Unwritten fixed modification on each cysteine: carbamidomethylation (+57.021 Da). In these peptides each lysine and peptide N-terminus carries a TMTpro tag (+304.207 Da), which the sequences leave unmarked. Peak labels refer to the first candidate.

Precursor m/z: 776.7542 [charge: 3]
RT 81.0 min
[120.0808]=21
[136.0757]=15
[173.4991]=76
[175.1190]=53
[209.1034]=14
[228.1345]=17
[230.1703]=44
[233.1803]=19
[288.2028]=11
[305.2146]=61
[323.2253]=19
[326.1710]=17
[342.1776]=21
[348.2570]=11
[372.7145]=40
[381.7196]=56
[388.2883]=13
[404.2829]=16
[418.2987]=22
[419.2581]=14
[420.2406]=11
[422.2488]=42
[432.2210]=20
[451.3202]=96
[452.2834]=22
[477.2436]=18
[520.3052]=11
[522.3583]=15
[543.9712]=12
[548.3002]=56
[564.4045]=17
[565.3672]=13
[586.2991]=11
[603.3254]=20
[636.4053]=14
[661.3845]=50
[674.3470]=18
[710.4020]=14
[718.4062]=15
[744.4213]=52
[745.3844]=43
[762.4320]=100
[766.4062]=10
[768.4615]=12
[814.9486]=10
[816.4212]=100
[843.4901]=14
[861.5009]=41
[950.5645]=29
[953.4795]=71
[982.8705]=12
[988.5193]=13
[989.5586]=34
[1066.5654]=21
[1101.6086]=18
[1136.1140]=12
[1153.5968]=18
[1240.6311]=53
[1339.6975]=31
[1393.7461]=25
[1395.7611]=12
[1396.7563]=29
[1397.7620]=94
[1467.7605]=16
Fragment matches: 175.1190 is y1 | 432.2210 is y3 | 674.3470 is y5 | 745.3844 is y6 | 816.4212 is y7 | 953.4795 is y8 | 477.2436 is y8^2+ | 1066.5654 is y9 | 1153.5968 is y10 | 1240.6311 is y11 | 1339.6975 is y12 | 1467.7605 is y13 | 419.2581 is b1 | 548.3002 is b2 | 661.3845 is b3 | 762.4320 is b4 | 861.5009 is b5 | 989.5586 is b6 | 744.4213 is b4-18 | 843.4901 is b5-18 | 520.3052 is a2 | 209.1034 is internal-HA | 228.1345 is internal-VQ | 305.2146 is intact tag
Proposed peptides:
- NELTVQVSSLHAALEQER (99%)
Cleavages seen: 15 of 17
Source protein: G kinase-anchoring protein 1 (Gkap1, Q5XIG5)
Residues: 320-337
Residues the ladder does not order: L14-E15, Q16-E17

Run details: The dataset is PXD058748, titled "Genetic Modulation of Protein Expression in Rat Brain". In terms of species, the sample is from Rattus norvegicus. Cleavage enzyme: trypsin. The peptide ions were fragmented by HCD; the mass spectrometer was Orbitrap Fusion.